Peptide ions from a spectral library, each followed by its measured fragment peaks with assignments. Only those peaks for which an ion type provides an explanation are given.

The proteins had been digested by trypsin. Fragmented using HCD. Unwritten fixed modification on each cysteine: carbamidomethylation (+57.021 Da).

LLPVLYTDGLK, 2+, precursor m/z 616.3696
BEGIN PEAKS
129.102;16 [y1-H2O]
130.086;6 [y1-NH3]
136.076;7 [imm(Y)]
147.112;11 [y1]
169.133;69 [internal PV-CO]
197.128;49 [internal PV]
199.180;43 [a2]
211.144;2 [internal LP]
227.175;13 [b2]
310.212;15 [internal LPV]
317.218;14 [y3]
324.227;2 [b3]
432.243;2 [y4]
473.278;2 [internal PVLY]
503.283;43 [y9 2+]
533.293;11 [y5]
689.352;6 [internal PVLYTD]
696.355;32 [y6]
791.429;2 [y7-H2O]
809.439;100 [y7]
908.507;29 [y8]
1005.563;51 [y9]
END PEAKS
How sure: confident

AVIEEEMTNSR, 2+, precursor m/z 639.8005
BEGIN PEAKS
143.118;66 [a2]
171.112;44 [b2]
175.119;33 [y1]
262.149;11 [y2]
477.243;22 [y4]
608.287;25 [y5]
737.324;40 [y6]
866.360;81 [y7]
995.402;100 [y8]
1108.493;55 [y9]
END PEAKS
How sure: confident

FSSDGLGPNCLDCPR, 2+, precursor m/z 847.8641
BEGIN PEAKS
120.081;17 [imm(F)]
171.112;6 [internal GL]
175.118;8 [y1]
207.112;5 [a2]
235.107;9 [b2]
272.170;14 [y2]
432.202;28 [y3]
516.224;8 [y8 2+]
544.730;11 [y9 2+]
547.227;10 [y4]
660.304;7 [y5]
820.340;11 [y6]
838.862;6 [precursor-H2O 2+]
934.380;5 [y7]
1031.436;46 [y8]
1071.439;5 [y9-NH3]
1088.457;100 [y9]
1201.547;9 [y10]
1258.564;14 [y11]
1373.580;5 [y12]
END PEAKS
How sure: confident

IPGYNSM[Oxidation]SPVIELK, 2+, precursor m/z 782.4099
BEGIN PEAKS
129.102;38 [y1-H2O]
130.086;17 [y1-NH3]
136.076;32 [imm(Y)]
147.113;40 [y1]
155.082;18 [internal PG]
183.149;17 [a2]
211.144;12 [b2]
243.134;13 [internal IE]
260.197;46 [y2]
268.166;10 [b3]
318.145;17 [internal PGY]
371.230;22 [y3-H2O]
389.240;24 [y3]
432.187;13 [internal PGYN]
502.324;16 [y4]
693.867;46 [y13-CH4SO 2+]
698.447;19 [y6]
717.358;14 [y13-NH3 2+]
725.867;100 [y13 2+]
750.411;44 [precursor-CH4SO 2+]
785.481;15 [y7]
868.515;12 [y8-CH4SO]
955.547;11 [y9-CH4SO]
1019.546;17 [y9]
1062.495;29 [b10]
1069.597;11 [y10-CH4SO]
1133.590;18 [y10]
1304.627;12 [b12]
1353.670;19 [y12]
END PEAKS
How sure: confident

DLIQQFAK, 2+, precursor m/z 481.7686
BEGIN PEAKS
120.081;4 [imm(F)]
129.102;6 [y1-H2O]
130.086;5 [y1-NH3]
147.113;9 [y1]
201.123;100 [a2]
218.150;7 [y2]
227.175;2 [internal LI]
229.117;34 [b2]
242.150;7 [internal IQ]
257.123;5 [internal QQ]
276.132;2 [internal QF]
342.201;2 [b3]
347.170;2 [internal QFA]
365.216;12 [y3]
367.714;5 [y6 2+]
370.208;6 [internal IQQ]
404.192;4 [internal QQF]
475.263;5 [y4-H2O]
476.250;8 [y4-NH3]
493.277;13 [y4]
604.308;25 [y5-NH3]
621.333;35 [y5]
734.417;50 [y6]
END PEAKS
How sure: confident